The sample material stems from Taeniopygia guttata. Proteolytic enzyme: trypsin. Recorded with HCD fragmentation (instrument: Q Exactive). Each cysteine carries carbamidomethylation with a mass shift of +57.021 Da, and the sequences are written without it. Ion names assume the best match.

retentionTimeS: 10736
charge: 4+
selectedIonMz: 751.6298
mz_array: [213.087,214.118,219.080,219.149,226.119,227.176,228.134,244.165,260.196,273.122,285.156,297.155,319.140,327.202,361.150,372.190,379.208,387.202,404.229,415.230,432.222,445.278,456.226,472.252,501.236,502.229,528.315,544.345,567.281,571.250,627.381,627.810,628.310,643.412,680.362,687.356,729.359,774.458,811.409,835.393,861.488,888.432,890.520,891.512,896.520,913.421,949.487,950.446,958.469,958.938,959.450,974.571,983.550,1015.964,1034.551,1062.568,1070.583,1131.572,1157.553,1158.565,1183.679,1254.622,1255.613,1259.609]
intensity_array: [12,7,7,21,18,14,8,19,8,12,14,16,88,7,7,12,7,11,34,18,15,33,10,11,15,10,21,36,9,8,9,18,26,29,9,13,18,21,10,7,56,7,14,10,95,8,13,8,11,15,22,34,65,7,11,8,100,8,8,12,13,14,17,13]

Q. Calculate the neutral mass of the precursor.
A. Subtract 1.00728 from the m/z and multiply the result by 4: 3002.490 Da.

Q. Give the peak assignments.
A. 260.20 is y2 +LK, 445.28 is y4 +GQ, 544.35 is y5 +V, 643.41 is y6 +V, 774.46 is y7 +M, 861.49 is y8 +S, 974.57 is y9 +L, 379.21 is b3 +IQH, 680.36 is b6 +SIT, 1131.57 is b10, 1259.61 is b11 +Q, 729.36 is b13++ +PT, 835.39 is b15++ +PD, 958.94 is b17++ +SC, 285.16 is int(VGQ), 361.15 is int(SCI), 387.20 is int(CIL)

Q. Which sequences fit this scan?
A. IQHSITAQDHQPTPDSCILSMVVGQLK
Confidence: very strong
Other possibilities: none in contention
Probable second peptide in the scan: FVPGAAFMLGFSEK (2+, m/z 750.88): 472.25 is b5, 567.28 is y5, 958.47 is y8, 1254.62 is y12